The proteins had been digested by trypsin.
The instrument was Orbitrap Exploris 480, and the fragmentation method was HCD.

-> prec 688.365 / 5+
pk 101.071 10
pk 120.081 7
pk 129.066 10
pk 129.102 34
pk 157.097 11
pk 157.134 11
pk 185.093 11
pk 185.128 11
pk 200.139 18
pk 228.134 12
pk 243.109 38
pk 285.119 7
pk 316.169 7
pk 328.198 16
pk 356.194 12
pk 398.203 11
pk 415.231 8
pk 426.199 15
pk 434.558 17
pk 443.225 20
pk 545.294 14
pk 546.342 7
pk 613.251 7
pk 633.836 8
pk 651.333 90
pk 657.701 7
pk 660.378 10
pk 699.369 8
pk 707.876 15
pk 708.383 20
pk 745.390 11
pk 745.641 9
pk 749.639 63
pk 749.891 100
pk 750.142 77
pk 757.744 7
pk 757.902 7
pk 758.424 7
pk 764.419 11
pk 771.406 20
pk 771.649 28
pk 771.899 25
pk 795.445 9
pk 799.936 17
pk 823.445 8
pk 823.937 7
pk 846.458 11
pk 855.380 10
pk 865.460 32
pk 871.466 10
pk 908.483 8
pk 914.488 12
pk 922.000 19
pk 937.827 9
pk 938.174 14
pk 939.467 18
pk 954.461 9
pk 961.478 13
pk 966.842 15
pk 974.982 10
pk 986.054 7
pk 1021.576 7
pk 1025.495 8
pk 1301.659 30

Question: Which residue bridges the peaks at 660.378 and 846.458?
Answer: They sit 186.080 apart, and that matches tryptophan (W) (residue mass 186.079).

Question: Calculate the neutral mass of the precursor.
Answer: First m/z − 1.00728, then × 5: 3436.789 Da.

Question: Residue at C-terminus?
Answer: Arginine (R).

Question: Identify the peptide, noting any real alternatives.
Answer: GANLSPSAQNDLEVAKIMALIPDKDWNGVKSR - 99%

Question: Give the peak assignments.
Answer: 101.07: a2 | 129.07: b2 | 129.10: GV-CO internal | 157.10: GV internal | 157.13: AL-CO internal | 185.09: SP internal | 185.13: AL internal | 200.14: AK internal | 228.13: NL internal | 243.11: b3 | 316.17: IMA internal | 328.20: a4 | 356.19: b4 | 415.23: a5 | 426.20: b5-NH3 | 434.56: y11^3+ | 443.23: b5 | 545.29: y9^2+ | 651.33: y11^2+ | 657.70: y17^3+ | 660.38: y6 | 699.37: y12-NH3^2+ | 707.88: y12^2+ | 708.38: y12^2+ iso1 | 764.42: y13^2+ | 799.94: y14^2+ | 846.46: y7 | 865.46: y15^2+ | 871.47: y23^3+ | 922.00: y16^2+ | 937.83: y25^3+ | 961.48: y8 | 966.84: y26^3+ | 986.05: y17^2+ | 1301.66: y11

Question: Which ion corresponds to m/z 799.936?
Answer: At m/z 799.936: y14^2+, corresponding to the last 14 residues (ALIPDKDWNGVKSR), charge 2+.

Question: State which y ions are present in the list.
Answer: y6, y7, y8, y9, y11, y12, y13, y14, y15, y16, y17, y23, y25 and y26.

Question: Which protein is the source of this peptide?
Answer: Tetratricopeptide repeat protein (Amuc_0543, B2UP11), residues 148 to 179.

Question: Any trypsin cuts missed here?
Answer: 3: after K16, K24 and K30.